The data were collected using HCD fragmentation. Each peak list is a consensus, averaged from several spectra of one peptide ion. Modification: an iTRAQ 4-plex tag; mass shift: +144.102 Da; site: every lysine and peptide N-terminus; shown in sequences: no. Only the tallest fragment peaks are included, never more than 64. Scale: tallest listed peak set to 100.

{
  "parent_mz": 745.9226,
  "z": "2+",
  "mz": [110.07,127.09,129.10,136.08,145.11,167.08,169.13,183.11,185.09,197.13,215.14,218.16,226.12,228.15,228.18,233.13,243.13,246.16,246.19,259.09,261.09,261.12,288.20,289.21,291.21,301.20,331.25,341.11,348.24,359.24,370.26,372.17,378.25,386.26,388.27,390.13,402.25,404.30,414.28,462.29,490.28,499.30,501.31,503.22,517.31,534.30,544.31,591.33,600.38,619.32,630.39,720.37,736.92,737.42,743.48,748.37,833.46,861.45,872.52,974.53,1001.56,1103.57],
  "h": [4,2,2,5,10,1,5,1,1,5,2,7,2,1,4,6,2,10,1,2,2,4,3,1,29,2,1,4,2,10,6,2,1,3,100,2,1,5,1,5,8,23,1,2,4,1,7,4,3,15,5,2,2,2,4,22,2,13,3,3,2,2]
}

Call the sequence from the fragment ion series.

The precursor m/z of 745.9226 at charge 2+ translates to a neutral mass of 1489.831 Da.

y series, reading in from the C-terminus, initial value water plus a proton (19.018):
y1 291.21: +272.19 = K(+144.10)
y2 388.27: +97.06 = P
y3 517.31: +129.04 = E
y4 630.39: +113.08 = L/I
y5 743.48: +113.09 = L/I
y6 872.52: +129.04 = E
y7 1001.56: +129.04 = E
Step from the final y ion to the whole peptide (MH+): 489.28 = a stretch that the mass alone does not identify

b ions: N-terminus first, starting mass one proton (1.007):
b1 246.16: +245.15 = T with the terminal +144.10
b2 359.24: +113.08 = L/I
b3 490.28: +131.04 = M
b4 619.32: +129.04 = E
b5 748.37: +129.05 = E
b6 861.45: +113.08 = L/I
b7 974.53: +113.08 = L/I
b8 1103.57: +129.04 = E
End of the b ladder to MH+ - H2O: 369.26 = a gap that could be K(+144.10) + P

matched_peptide = TLMEELIEPK; calculated_mass = 1489.831 Da. The mass differences alone cannot distinguish L from I.

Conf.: almost certain
Fragment annotation: 145.11 [tag ion], 215.14 [internal EL-CO], 218.16 [a1], 243.13 [internal EL], 246.16 [b1], 259.09 [internal EE], 261.09 [internal ME], 291.21 [y1], 331.25 [a2], 359.24 [b2], 370.26 [y2-H2O], 372.17 [internal EEL], 388.27 [y2], 390.13 [internal MEE], 462.29 [a3], 490.28 [b3], 499.30 [y3-H2O], 503.22 [internal LMEE], 517.31 [y3], 591.33 [a4], 619.32 [b4], 630.39 [y4], 720.37 [a5], 736.92 [prec-H2O++], 737.42 [prec-H2O++ isotope], 743.48 [y5], 748.37 [b5], 833.46 [a6], 861.45 [b6], 872.52 [y6], 974.53 [b7], 1001.56 [y7], 1103.57 [b8]